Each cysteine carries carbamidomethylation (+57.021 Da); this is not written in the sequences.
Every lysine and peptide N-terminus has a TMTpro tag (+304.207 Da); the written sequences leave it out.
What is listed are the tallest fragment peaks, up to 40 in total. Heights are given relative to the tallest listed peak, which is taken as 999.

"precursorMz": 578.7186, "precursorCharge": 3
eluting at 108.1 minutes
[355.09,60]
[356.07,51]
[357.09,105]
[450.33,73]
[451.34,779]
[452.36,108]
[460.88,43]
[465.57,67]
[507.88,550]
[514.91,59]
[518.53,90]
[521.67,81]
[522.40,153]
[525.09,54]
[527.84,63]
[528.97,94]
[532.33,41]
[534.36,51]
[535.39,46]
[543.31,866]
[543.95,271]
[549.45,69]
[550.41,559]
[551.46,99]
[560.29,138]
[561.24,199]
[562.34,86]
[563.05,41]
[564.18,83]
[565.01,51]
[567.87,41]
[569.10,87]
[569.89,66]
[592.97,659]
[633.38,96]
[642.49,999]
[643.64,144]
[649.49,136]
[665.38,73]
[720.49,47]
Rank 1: LEQLLLAVVK
Assignment confidence: probable, 85%
Other candidates: anything else (unlikely, 15%)
Modified residues: only the fixed ones
Calculated mass: 1733.1312 Da
Precursor mass error: +1.6 ppm
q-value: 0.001
Source protein: Annexin A5 (ANXA5, P08758)
Protein positions: 233-242
Organism: Homo sapiens
Assigned peaks:
[355.09,60] <unassigned>
[356.07,51] <unassigned>
[357.09,105] <unassigned>
[450.33,73] <unassigned>
[451.34,779] <y1>
[452.36,108] <y1 M+1>
[460.88,43] <unassigned>
[465.57,67] <unassigned>
[507.88,550] <b6 2+>
[514.91,59] <unassigned>
[518.53,90] <unassigned>
[521.67,81] <unassigned>
[522.40,153] <unassigned>
[525.09,54] <unassigned>
[527.84,63] <unassigned>
[528.97,94] <unassigned>
[532.33,41] <unassigned>
[534.36,51] <unassigned>
[535.39,46] <unassigned>
[543.31,866] <b7 2+>
[543.95,271] <unassigned>
[549.45,69] <unassigned>
[550.41,559] <y2>
[551.46,99] <y2 M+1>
[560.29,138] <unassigned>
[561.24,199] <unassigned>
[562.34,86] <unassigned>
[563.05,41] <unassigned>
[564.18,83] <unassigned>
[565.01,51] <unassigned>
[567.87,41] <unassigned>
[569.10,87] <unassigned>
[569.89,66] <unassigned>
[592.97,659] <b8 2+>
[633.38,96] <unassigned>
[642.49,999] <b9 2+>
[643.64,144] <unassigned>
[649.49,136] <y3>
[665.38,73] <unassigned>
[720.49,47] <y4>

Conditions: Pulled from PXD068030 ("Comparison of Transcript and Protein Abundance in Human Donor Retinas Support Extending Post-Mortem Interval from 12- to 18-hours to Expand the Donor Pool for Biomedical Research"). Species sampled: Homo sapiens. Recorded for this sample: material: retina (macular punch inferior to fovea); mixed in multiplex: post-mortem interval 12 h and 18 h, 7 donors; fraction: high pH fraction 40% acetonitrile. The enzyme used for digestion was trypsin. The mass spectrometer used was Orbitrap Eclipse, with CID as the fragmentation method. Expect fragment mass errors of up to 0.5 m/z.